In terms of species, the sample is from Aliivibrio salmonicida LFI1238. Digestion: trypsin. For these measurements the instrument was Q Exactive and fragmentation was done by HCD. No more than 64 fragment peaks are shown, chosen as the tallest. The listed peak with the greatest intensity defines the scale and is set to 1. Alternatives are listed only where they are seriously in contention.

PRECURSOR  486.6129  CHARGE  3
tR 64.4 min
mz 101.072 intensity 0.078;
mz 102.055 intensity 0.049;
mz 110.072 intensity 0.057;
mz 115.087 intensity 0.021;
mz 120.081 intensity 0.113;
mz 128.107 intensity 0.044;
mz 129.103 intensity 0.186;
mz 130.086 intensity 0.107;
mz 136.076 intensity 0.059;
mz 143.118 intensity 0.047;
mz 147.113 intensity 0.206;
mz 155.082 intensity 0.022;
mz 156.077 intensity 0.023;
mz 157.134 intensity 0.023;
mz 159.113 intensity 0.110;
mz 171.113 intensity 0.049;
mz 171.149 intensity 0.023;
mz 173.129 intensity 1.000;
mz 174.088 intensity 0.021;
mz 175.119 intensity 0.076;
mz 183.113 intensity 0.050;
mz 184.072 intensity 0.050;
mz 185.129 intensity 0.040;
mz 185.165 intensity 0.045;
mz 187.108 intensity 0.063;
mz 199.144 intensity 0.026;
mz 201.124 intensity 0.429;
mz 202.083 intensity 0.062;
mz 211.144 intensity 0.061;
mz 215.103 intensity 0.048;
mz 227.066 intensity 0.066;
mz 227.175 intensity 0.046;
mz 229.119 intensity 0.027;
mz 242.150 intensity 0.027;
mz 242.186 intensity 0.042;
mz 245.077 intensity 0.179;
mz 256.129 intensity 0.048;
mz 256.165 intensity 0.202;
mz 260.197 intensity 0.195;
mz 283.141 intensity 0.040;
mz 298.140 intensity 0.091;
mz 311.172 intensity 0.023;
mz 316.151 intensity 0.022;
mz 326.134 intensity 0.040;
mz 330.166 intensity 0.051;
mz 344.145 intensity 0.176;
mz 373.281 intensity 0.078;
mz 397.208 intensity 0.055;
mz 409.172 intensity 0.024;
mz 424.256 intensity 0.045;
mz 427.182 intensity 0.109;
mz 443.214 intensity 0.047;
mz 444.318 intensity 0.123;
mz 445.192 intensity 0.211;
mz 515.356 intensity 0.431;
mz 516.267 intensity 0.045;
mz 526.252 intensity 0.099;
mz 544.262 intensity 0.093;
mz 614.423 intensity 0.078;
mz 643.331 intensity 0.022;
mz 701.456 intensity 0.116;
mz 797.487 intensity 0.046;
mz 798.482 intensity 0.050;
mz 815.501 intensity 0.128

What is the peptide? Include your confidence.
TVEDVVNSVAALLK
Confidence: confident
Lower-ranked matches: none

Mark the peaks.
102.055 (imm E) | 129.103 (y1-H2O) | 130.086 (y1-NH3) | 143.118 (internal VA-CO) | 147.113 (y1) | 157.134 (internal AL-CO) | 159.113 (internal SV-CO) | 171.113 (internal VA) | 171.149 (internal VV-CO) | 173.129 (a2) | 174.088 (internal NS-CO) | 183.113 (b2-H2O) | 184.072 (internal NS-H2O) | 185.129 (internal AL) | 187.108 (internal SV) | 199.144 (internal VV) | 201.124 (b2) | 202.083 (internal NS) | 215.103 (internal DV) | 227.066 (internal ED-H2O) | 227.175 (internal LL) | 229.119 (internal VE) | 242.150 (internal VAA) | 242.186 (y2-H2O) | 245.077 (internal ED) | 256.165 (internal AAL) | 260.197 (y2) | 326.134 (internal VED-H2O) | 330.166 (b3) | 344.145 (internal VED) | 373.281 (y3) | 427.182 (b4-H2O) | 443.214 (internal VEDV) | 444.318 (y4) | 445.192 (b4) | 515.356 (y5) | 516.267 (a5) | 526.252 (b5-H2O) | 544.262 (b5) | 614.423 (y6) | 643.331 (b6) | 701.456 (y7) | 797.487 (y8-H2O) | 815.501 (y8)

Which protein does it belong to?
Acyl carrier protein (acpP, B6EI49), residues 70 to 83.

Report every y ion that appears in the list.
y1, y2, y3, y4, y5, y6, y7 and y8.

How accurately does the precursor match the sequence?
The deviation from the calculated m/z of 486.6118 is +2.2 ppm.

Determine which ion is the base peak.
That peak, m/z 173.129, is a2: the first 2 residues (TV), charge 1+, minus CO.